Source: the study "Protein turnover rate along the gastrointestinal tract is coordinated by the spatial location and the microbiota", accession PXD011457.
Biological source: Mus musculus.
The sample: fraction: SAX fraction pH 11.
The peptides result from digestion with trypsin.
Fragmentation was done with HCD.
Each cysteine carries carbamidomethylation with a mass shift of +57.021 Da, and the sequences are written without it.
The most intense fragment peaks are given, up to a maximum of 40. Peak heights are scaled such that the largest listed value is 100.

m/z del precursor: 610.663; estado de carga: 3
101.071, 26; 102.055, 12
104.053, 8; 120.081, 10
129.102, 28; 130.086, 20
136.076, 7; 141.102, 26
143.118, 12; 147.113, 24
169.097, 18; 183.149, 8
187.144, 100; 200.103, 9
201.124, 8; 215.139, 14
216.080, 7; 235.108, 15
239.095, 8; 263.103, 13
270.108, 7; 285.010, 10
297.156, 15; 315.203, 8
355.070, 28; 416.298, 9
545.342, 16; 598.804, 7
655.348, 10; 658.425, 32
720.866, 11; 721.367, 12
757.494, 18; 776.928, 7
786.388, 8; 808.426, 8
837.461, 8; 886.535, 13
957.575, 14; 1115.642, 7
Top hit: TLPAQGM[Oxidation]GTAEVLERLK
Certainty: 0.99
Calculated monoisotopic mass: 1828.9717 Da | Organism: Mus musculus | Neutral mass: 1828.967 Da | Order not fixed by the main ion series: T1-L2, P3-M7, G8-T9, R15-L16
Fragment assignments:
101.071,imm Q
102.055,imm E
104.053,imm M
129.102,y1-H2O
130.086,y1-NH3
141.102,internal PA-CO
147.113,y1
169.097,internal PA
187.144,a2
200.103,internal AQ
215.139,b2
297.156,internal PAQ
416.298,y3
545.342,y4
658.425,y5
757.494,y6
808.426,y15²⁺
886.535,y7
957.575,y8
1115.642,y10